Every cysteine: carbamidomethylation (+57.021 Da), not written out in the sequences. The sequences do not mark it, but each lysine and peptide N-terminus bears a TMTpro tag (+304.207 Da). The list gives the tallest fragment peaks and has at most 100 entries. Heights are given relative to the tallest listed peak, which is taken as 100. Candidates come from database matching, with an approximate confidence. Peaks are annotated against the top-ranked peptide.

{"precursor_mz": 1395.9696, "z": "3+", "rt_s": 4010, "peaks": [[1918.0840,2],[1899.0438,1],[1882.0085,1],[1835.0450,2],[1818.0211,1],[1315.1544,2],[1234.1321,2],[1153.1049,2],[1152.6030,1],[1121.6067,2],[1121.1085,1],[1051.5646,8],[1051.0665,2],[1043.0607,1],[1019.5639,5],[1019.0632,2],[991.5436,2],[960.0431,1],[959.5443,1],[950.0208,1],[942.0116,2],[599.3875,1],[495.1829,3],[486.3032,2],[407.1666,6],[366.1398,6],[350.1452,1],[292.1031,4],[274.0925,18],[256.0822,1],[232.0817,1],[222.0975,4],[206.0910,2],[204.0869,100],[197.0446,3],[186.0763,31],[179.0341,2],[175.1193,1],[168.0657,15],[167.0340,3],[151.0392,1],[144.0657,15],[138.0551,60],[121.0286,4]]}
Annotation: -
Proposed sequence: unassigned

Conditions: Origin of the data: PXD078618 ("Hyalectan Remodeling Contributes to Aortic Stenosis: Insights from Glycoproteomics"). Species sampled: Homo sapiens. Conditions of this sample: material: aortic valve leaflet; extract: guanidine HCl extract, glycopeptide enriched (HILIC-Z); multiplexed groups: control valve, noncalcified and calcified regions of diseased valve, pooled reference. Protease used: trypsin. The measurements used Orbitrap Ascend as the mass spectrometer and HCD for fragmentation.